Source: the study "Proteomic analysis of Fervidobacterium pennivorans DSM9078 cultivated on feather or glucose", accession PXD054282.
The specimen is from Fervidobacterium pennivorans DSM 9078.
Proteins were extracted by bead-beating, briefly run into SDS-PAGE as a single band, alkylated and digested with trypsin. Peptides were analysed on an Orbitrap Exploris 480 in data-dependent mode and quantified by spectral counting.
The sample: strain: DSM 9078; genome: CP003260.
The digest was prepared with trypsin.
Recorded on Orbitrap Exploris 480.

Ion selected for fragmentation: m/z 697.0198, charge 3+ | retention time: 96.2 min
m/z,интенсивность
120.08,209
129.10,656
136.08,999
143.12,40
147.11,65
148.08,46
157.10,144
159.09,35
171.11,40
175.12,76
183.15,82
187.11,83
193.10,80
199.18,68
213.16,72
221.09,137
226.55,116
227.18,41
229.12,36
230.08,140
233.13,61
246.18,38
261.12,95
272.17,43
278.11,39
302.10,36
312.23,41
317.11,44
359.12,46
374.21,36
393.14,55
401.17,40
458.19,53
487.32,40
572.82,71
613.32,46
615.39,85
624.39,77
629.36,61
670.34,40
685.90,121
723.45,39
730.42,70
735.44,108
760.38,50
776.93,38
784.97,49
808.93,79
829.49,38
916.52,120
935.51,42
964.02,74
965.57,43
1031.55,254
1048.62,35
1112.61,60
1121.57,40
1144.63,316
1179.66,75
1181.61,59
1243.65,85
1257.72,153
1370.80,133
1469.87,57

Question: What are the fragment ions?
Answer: immonium Y at 136.08, a(2)+ at 129.10, b(2)+ at 157.10, y(10)+ at 1243.65, y(13)++ at 808.93, y(5)+ at 624.39, y(10)-CH4SO+ at 1179.66, y(1)+ at 147.11, y(9)+ at 1112.61, y(10)-H2O++ at 613.32, int NDS at 317.11, y(8)+ at 965.57, y(4)+ at 487.32, y(6)+ at 723.45, y(13)-CH4SO++ at 776.93, y(2)+ at 246.18, int PYI at 374.21, y(9)-CH4SO+ at 1048.62

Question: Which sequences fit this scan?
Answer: GVNDSPYIMM(+15.99)ELVHQLVK
Chance of being right: 95%
Lower-ranked matches: none
Probable second peptide in the scan: YGGDEVVLIIDSVDKNVVR, charge 3, m/z 697.38; its peaks: y(1)+ at 175.12, b(2)+ at 221.09, b(3)+ at 278.11, b(4)+ at 393.14, y(5)+ at 615.39, y(6)+ at 730.42, y(7)+ at 829.49, y(8)+ at 916.52, y(9)+ at 1031.55, y(10)+ at 1144.63, y(11)+ at 1257.72, y(12)+ at 1370.80, y(13)+ at 1469.87